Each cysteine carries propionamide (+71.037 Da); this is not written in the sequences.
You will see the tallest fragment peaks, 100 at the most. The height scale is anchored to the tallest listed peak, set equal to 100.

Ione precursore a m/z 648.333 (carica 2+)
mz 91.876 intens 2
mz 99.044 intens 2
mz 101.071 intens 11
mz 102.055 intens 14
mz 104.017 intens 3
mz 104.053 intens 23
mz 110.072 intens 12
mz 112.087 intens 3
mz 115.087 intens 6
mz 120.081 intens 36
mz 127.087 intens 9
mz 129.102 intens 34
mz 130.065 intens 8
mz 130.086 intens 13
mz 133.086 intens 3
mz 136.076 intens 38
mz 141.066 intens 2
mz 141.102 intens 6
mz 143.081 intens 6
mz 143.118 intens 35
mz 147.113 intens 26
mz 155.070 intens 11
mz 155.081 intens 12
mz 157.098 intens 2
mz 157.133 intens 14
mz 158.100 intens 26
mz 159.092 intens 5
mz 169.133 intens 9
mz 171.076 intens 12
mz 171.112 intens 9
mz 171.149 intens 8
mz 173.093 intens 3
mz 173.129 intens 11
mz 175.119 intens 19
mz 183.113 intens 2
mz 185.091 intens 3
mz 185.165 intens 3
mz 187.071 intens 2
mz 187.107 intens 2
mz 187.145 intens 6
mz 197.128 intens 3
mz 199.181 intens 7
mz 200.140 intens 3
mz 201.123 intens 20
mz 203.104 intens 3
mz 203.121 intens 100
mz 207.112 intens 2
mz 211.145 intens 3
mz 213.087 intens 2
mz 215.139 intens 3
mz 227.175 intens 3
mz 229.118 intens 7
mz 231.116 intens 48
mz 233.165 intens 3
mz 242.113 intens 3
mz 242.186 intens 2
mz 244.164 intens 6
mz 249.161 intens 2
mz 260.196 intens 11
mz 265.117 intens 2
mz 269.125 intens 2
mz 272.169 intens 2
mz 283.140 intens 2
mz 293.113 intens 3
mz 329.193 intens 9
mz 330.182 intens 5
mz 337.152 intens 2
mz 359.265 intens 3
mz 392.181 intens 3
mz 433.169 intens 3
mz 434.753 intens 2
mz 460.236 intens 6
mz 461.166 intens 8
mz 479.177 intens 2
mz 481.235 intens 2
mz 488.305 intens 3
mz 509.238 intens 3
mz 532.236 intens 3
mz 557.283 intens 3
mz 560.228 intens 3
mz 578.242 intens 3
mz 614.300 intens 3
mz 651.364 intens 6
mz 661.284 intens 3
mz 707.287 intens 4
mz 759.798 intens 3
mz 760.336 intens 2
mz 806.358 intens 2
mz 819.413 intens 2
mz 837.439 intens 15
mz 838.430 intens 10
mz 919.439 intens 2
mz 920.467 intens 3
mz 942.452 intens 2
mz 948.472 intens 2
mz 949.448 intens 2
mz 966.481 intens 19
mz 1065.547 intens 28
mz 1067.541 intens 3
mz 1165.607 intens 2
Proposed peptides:
* MVVES(+27.99)AYEVIK (prob. 90%)
Modifications: formylation on S5 | Elemental formula: C58H94N12O19S | Monoisotopic mass: 1294.6479 Da | Explained intensity: 46% | Bond coverage: 8 of 10 | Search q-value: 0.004 | Protein: L-lactate dehydrogenase B chain (LDHB, P07195) | Order taken from the database: M1-V2, S5-A6
Ion assignments: 102.055 imm. E, 104.053 imm. M, 129.102 y1-H2O, 130.086 y1-NH3, 136.076 imm. Y, 147.113 y1, 203.121 a2, 231.116 b2, 242.186 y2-H2O, 260.196 y2, 330.182 b3, 359.265 y3, 392.181 int YEV, 479.177 int ES(+27.99)AY, 488.305 y4, 651.364 y5, 819.413 y7-H2O, 837.439 y7, 948.472 y8-H2O, 949.448 y8-NH3, 966.481 y8, 1065.547 y9

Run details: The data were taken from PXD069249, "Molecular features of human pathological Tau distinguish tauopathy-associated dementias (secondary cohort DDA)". The sample derives from Homo sapiens. Recorded for this sample: material: brain tissue, Brodmann area 39; extract: sarkosyl-insoluble fraction; clinical group: progressive supranuclear palsy. Protein digestion was performed with trypsin. The peptide ions were fragmented by HCD; the mass spectrometer was Q Exactive HF.